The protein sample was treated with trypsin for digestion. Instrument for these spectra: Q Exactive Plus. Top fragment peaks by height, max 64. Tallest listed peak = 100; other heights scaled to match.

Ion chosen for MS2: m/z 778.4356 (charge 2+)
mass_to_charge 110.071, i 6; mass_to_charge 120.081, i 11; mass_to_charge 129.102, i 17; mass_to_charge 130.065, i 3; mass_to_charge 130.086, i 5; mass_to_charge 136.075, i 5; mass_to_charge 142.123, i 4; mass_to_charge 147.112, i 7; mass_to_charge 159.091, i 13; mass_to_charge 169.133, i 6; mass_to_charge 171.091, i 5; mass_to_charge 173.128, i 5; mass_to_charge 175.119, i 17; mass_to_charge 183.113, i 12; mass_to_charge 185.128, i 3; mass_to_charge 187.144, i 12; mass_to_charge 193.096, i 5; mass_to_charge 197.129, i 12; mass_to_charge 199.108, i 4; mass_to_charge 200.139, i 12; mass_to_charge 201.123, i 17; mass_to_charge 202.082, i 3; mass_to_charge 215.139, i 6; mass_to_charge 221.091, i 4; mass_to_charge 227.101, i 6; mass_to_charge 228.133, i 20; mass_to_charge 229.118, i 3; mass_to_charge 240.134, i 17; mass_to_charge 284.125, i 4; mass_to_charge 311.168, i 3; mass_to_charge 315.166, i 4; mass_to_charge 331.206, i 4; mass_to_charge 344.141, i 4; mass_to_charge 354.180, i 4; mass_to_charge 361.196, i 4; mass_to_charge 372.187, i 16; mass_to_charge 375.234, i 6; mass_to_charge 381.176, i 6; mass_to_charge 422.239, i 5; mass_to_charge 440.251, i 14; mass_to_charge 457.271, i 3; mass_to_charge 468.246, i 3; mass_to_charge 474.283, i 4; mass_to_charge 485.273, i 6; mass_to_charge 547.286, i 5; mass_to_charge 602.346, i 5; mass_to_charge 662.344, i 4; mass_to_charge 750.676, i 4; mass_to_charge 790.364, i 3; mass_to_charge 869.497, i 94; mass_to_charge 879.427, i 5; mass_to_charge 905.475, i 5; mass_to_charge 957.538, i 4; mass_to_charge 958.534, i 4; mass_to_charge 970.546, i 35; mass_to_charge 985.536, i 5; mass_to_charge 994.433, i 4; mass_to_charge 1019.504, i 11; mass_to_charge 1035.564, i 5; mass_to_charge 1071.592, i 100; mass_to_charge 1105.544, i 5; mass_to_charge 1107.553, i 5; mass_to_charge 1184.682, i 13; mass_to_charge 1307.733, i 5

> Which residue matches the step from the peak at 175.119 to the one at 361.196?
The peaks are 186.077 apart, matching tryptophan (W) with residue mass 186.079.

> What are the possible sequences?
GSLNITTPGIQIWR, secure

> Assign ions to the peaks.
159.091 -> imm(W), 173.128 -> internal-SL-28, 175.119 -> y1, 183.113 -> internal-SL-18, 187.144 -> internal-IT-28, 197.129 -> internal-IT-18, 199.108 -> internal-TP, 200.139 -> internal-LN-28, 201.123 -> internal-SL, 215.139 -> internal-IT, 228.133 -> internal-LN, 240.134 -> b3-18, 315.166 -> internal-SLN, 354.180 -> b4-18, 361.196 -> y2, 372.187 -> b4, 468.246 -> b5-17, 474.283 -> y3, 485.273 -> b5, 602.346 -> y4, 869.497 -> y7, 970.546 -> y8, 1071.592 -> y9, 1184.682 -> y10

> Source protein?
Villin-1 (Vil1, Q62468), residues 10 to 23.

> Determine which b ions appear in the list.
b4 and b5.